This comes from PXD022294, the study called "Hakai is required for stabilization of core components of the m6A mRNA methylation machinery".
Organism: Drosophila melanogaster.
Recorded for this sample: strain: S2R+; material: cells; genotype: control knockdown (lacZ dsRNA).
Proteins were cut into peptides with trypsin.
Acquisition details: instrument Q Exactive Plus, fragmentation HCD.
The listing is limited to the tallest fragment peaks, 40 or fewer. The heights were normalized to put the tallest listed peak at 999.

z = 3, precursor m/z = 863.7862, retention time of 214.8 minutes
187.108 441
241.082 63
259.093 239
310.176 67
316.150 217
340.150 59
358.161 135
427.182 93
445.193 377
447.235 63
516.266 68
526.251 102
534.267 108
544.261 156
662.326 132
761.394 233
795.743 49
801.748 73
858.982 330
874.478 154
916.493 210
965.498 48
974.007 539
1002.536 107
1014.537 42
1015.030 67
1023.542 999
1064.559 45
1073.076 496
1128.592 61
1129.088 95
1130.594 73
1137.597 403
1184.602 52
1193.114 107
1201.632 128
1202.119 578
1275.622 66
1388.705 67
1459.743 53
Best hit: SVEEVVDDFRVIAQQLVQSHYK
Chance of being right: 0.90
Formula: C115H181N31O37; Precursor error: +5.1 ppm; Intensity explained: 99%; Bonds covered: 17 of 21; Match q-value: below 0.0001; Taxon: Drosophila melanogaster
Peak identities:
187.108 441 b2
241.082 63 internal-EE-H2O
259.093 239 internal-EE
310.176 67 y2
316.150 217 b3
340.150 59 internal-VEE-H2O
358.161 135 internal-VEE
427.182 93 b4-H2O
445.193 377 b4
447.235 63 y3
516.266 68 a5
526.251 102 b5-H2O
534.267 108 y4
544.261 156 b5
662.326 132 y5
761.394 233 y6
795.743 49 ?
801.748 73 y20 3+
858.982 330 y14 2+
874.478 154 y7
916.493 210 y15 2+
965.498 48 y16-NH3 2+
974.007 539 y16 2+
1002.536 107 y8
1014.537 42 y17-H2O 2+
1015.030 67 y17-NH3 2+
1023.542 999 y17 2+
1064.559 45 y18-NH3 2+
1073.076 496 y18 2+
1128.592 61 y19-H2O 2+
1129.088 95 y19-NH3 2+
1130.594 73 y9
1137.597 403 y19 2+
1184.602 52 y10-NH3
1193.114 107 y20-H2O 2+
1201.632 128 y10
1202.119 578 y20 2+
1275.622 66 b11
1388.705 67 b12
1459.743 53 b13